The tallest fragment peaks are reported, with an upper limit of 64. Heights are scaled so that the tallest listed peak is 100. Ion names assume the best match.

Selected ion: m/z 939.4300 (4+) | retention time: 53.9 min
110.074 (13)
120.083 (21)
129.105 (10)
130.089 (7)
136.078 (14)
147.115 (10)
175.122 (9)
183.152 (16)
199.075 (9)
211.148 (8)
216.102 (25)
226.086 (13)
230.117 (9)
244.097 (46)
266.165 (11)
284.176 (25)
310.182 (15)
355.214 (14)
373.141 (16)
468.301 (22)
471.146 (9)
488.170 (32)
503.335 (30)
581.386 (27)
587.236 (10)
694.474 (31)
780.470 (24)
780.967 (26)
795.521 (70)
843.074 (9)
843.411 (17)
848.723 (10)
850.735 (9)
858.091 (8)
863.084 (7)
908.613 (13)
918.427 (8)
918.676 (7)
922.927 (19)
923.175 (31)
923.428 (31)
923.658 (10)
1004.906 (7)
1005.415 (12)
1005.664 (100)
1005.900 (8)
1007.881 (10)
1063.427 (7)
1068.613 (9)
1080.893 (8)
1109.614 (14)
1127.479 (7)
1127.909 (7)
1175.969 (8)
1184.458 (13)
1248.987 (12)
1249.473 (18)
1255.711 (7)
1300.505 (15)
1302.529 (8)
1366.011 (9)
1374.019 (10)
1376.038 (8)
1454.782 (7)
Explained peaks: 110.074 imm H; 120.083 imm F; 129.105 y1-H2O; 130.089 y1-NH3; 136.078 imm Y; 147.115 y1; 183.152 int PL-CO; 211.148 int PL; 216.102 a2; 226.086 b2-H2O; 244.097 b2; 266.165 y2-H2O; 284.176 y2; 355.214 y3; 373.141 b3; 468.301 y4; 471.146 b4-NH3; 488.170 b4; 503.335 y9++; 581.386 y5; 587.236 b5; 694.474 y6; 795.521 y7; 908.613 y8; 1005.664 y9
Match: NEEDVGAGDQGLMFGYATDETEEC[Carbamidomethyl]MPLTIILAHK
Reliability: 0.90
Bonds covered: 13 of 33
Protein match: S-adenosylmethionine synthase isoform type-1 (MAT1A, Q00266)
Location: 126-159
Protein's organism: Homo sapiens
Precursor neutral mass: 3753.691 Da

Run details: Species sampled: Homo sapiens. The proteins were cleaved with trypsin. Fragmentation was done with HCD.